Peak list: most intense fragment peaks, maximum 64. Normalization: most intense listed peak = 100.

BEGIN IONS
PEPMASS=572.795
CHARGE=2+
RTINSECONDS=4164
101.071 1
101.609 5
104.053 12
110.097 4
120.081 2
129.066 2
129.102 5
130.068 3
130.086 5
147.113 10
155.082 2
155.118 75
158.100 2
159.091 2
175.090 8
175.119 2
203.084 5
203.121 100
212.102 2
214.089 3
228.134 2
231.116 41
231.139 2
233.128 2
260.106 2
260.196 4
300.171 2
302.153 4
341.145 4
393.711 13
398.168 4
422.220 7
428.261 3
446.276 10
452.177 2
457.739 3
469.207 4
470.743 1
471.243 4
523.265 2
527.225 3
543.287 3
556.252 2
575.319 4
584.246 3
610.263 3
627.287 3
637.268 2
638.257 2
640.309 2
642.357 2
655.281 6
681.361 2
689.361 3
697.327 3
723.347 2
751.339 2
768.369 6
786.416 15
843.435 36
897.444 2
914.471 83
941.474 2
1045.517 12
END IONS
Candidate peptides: {"VMAGPNEWLK": 0.99}
Monoisotopic mass: 1143.5747 Da
Share of listed intensity explained: 72%
Bonds covered: 9 of 9
Interpreted peaks: y1 +K = 147.113 | y2 +L = 260.196 | y3 +W = 446.276 | y4 +E = 575.319 | y5 +N = 689.361 | y6 +P = 786.416 | y6^2 = 393.711 | y7 +G = 843.435 | y7^2 = 422.220 | y8 +A = 914.471 | y8^2 = 457.739 | y9 +M = 1045.517 | y9^2 = 523.265 | b2 +VM = 231.116 | b3 +A = 302.153 | y1-H2O = 129.102 | y1-NH3 = 130.086 | y8-NH3 = 897.444 | a2 = 203.121 | int(AG-CO) = 101.071 | int(AG) = 129.066 | int(GP) = 155.082 | int(MA-CO) = 175.090 | int(MA) = 203.084 | int(PN) = 212.102 | int(MAG) = 260.106 | int(WL) = 300.171 | int(PNE) = 341.145 | int(GPNE) = 398.168 | int(PNEW) = 527.225 | int(PNEWL) = 640.309 | immonium M = 104.053 | immonium W = 159.091

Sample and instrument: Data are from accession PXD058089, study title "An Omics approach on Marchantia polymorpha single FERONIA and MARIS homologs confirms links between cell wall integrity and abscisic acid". Sample species: Marchantia polymorpha. Recorded for this sample: run type: fraction series; material: thallus with rhizoids; pooled conditions: Tak-1, Tak-2, Mpfer-1, Mpmri-1; extract: strong cation exchange fractionation; fraction: SCX fraction 7. Protease: trypsin. MS instrument: Q Exactive Plus | fragmentation: HCD.